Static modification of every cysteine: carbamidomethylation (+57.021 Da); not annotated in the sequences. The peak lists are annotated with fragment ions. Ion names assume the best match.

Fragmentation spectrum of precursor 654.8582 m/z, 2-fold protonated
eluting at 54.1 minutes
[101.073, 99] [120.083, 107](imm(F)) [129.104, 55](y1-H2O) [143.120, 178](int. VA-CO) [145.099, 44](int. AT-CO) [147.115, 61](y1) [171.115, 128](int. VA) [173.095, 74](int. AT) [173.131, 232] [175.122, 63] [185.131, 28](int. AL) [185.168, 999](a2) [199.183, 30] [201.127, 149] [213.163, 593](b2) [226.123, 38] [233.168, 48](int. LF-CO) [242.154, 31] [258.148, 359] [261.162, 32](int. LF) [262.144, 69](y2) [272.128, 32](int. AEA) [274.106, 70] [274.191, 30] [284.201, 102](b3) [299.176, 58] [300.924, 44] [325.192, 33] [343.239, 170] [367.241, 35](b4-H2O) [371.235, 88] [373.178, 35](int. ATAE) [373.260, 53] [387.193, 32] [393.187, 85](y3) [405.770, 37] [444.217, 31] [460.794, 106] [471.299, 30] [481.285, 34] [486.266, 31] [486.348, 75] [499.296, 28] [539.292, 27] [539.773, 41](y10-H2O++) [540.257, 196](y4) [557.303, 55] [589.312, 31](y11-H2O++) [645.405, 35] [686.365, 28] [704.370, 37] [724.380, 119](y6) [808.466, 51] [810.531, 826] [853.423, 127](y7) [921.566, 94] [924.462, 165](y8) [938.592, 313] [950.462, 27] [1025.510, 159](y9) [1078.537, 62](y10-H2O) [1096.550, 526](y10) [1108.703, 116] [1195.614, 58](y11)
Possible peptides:
1. IVATAEALFMDK [99%]
Modifications: none | Chemical formula: C59H97N13O18S | Error: +17.0 ppm | Share of listed intensity explained: 54% | Cleavages seen: 10 of 11 | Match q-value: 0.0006 | Source protein: Putative TetR family transcriptional regulator (BTBSAS_210011, A0A1D2LHV7) | Position in protein: 18-29 | Measured neutral mass: 1307.702 Da | Order taken from the database: A7-L8
Probable co-eluting peptide: SLGIQPNILVVR, 2+, precursor 654.91. Ions: y1 175.122, b2 201.127, b3 258.148, y2 274.191, b4 371.235, y3 373.260, y4 486.348, b5 499.296, y7 810.531, y8 938.592, y10 1108.703

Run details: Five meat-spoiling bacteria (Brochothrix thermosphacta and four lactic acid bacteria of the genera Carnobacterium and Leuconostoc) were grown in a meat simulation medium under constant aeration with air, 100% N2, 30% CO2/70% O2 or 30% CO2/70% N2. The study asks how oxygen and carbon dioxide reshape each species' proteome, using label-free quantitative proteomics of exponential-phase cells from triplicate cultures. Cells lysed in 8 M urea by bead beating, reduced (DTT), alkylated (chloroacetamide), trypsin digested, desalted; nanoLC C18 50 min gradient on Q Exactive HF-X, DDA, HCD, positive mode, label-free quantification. Experimental condition: material: bacterial cells; medium: meat simulation medium; time: exponential growth phase. Proteins were subjected to digestion with trypsin. Instrument: Q Exactive HF-X (fragmentation by HCD).